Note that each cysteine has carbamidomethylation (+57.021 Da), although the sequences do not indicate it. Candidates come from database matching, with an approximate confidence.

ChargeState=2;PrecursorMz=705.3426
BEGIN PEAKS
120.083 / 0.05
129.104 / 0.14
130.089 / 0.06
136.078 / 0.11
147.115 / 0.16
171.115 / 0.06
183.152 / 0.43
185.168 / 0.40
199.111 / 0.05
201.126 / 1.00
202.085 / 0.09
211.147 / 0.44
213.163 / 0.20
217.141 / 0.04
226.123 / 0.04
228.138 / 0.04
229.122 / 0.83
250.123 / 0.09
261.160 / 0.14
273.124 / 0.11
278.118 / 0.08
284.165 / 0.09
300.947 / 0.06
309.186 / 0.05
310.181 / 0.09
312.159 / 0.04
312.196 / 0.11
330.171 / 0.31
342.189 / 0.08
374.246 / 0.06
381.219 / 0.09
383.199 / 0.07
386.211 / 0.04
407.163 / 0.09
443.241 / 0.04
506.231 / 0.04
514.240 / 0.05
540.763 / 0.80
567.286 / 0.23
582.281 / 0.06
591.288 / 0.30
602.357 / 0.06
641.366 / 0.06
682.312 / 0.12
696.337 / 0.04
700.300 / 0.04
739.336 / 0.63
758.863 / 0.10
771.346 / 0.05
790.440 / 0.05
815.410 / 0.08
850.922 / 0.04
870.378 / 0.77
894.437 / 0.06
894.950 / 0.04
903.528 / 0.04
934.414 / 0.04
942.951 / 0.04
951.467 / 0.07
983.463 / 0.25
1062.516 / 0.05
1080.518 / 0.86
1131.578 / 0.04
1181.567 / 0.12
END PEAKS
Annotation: y(1) (147.115) | y(2) (310.181) | y(3) (381.219) | y(5) (567.286) | y(6) (682.312) | y(7) (739.336) | y(8) (870.378) | y(9) (983.463) | y(10) (1080.518) | y(10)++ (540.763) | y(11) (1181.567) | y(11)++ (591.288) | b(2) (229.122) | b(3) (330.171) | y(1)-H2O (129.104) | y(1)-NH3 (130.089) | y(10)-H2O (1062.516) | y(11)-H2O++ (582.281) | b(3)-H2O (312.159) | a(2) (201.126) | precursor-H2O++ (696.337) | int TP-CO (171.115) | int PL-CO (183.152) | int TP (199.111) | int PL (211.147) | int ITP (312.196) | int PLM (342.189) | int TPLM (443.241) | int PLMGN(+0.98) (514.240) | imm Y (136.078)
Ranking:
1. DITPLMGN(+0.98)GEAYK, 0.99
Formula: C61H96N14O22S; Precursor error: +11.5 ppm; Matched intensity: 76%; Organism: Brochothrix thermosphacta; Precursor neutral mass: 1408.671 Da; Residues whose order the peaks leave open: D1-I2, G9-E10

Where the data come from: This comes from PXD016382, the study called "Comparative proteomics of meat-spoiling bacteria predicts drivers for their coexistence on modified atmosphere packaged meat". Peptides were produced with trypsin as the protease. Spectra from Q Exactive HF-X, fragmentation method HCD.